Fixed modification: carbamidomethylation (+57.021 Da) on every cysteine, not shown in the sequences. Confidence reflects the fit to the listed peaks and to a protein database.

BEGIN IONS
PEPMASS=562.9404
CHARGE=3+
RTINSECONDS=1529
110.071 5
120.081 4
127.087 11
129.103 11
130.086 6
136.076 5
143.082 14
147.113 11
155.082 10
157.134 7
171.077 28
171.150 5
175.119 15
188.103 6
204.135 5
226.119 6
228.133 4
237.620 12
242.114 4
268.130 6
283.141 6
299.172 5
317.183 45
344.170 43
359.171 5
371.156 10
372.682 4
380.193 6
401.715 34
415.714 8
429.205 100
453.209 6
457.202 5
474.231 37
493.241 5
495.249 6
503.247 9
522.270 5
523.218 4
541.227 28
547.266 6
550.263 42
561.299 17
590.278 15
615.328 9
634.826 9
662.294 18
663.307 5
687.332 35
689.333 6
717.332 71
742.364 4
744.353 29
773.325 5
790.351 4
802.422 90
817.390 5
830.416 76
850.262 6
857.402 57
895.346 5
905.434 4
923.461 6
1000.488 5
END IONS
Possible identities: {"GERGFP(+15.99)GLP(+15.99)GPSGEP(+15.99)GK": "likely, 75%", "other": "unlikely, 25%"}
Fragment assignments:
147.113	y1
204.135	y2
317.183	y3
503.247	y5
590.278	y6
687.332	y7
344.170	y7^2
744.353	y8
372.682	y8^2
857.402	y9
429.205	y9^2
547.266	b5
717.332	b7
359.171	b7^2
830.416	b8
415.714	b8^2
1000.488	b10
129.103	y1-H2O
130.086	y1-NH3
299.172	y3-H2O
742.364	y15-NH3^2
689.333	a7
802.422	a8
127.087	int. GP-CO
143.082	int. P(+15.99)G-CO
155.082	int. GP
171.077	int. P(+15.99)G
242.114	int. GPS
268.130	int. P(+15.99)GP
371.156	int. PSGE
541.227	int. P(+15.99)GPSGE
120.081	imm. F

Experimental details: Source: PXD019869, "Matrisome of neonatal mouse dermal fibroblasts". This sample is of Mus musculus origin. Sample details: material: extracellular matrix deposited by neonatal dermal fibroblasts; genotype: Spag17 heterozygous; extract: decellularized matrix, urea solubilized, deglycosylated, Lys-C/trypsin digest. Digestion was done with trypsin. MS/MS acquired on LTQ Orbitrap Velos.